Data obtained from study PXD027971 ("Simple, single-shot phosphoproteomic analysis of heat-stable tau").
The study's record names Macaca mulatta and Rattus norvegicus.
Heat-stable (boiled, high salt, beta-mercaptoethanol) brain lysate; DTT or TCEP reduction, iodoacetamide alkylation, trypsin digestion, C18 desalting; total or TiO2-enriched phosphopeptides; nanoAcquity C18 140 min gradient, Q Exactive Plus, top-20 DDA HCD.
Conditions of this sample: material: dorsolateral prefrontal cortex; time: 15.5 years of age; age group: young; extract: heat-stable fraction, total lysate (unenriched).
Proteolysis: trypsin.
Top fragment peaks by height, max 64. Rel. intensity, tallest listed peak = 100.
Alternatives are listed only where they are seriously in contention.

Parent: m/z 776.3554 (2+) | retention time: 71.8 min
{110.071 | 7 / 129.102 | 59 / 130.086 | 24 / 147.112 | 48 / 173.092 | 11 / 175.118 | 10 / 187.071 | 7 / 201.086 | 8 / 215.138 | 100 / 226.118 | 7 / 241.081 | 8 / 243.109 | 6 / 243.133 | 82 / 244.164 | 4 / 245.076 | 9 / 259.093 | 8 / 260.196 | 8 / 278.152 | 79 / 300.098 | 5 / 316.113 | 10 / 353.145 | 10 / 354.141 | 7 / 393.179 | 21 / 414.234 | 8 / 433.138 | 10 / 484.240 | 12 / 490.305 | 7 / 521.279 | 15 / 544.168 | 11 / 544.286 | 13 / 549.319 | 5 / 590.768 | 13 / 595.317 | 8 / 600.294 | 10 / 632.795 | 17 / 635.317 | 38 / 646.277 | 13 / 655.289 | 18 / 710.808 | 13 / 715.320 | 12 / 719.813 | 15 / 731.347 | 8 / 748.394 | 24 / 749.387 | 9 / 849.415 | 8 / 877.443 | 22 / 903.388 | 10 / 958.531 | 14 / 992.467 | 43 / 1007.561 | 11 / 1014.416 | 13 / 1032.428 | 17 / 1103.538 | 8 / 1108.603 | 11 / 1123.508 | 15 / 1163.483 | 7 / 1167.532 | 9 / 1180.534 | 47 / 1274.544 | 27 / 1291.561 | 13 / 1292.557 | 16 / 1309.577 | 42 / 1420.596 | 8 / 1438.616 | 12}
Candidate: IEEGMDQ[Deamidated]INKDMK
Confidence in the match: high, 95%
PTMs: deamidation on Q7
Calculated mass: 1550.6956 Da
Intensity explained: 75%
Bond coverage: 12 of 12
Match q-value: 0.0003
Measured neutral mass: 1550.696 Da
Order not fixed by the main ion series: none
Peaks accounted for:
129.102  y1-H2O
130.086  y1-NH3
147.112  y1
187.071  internal-EG
215.138  a2
241.081  internal-EE-H2O
243.133  b2
245.076  internal-DQ[Deamidated]
259.093  internal-EE
278.152  y2
316.113  internal-EEG
393.179  y3
433.138  internal-EGMD
521.279  y4
590.768  y10 2+
635.317  y5
646.277  y11-H2O 2+
655.289  y11 2+
710.808  y12-H2O 2+
719.813  y12 2+
748.394  y6
877.443  y7
992.467  y8
1014.416  b9-NH3
1123.508  y9
1180.534  y10
1274.544  b11
1291.561  y11-H2O
1292.557  y11-NH3
1309.577  y11
1420.596  y12-H2O
1438.616  y12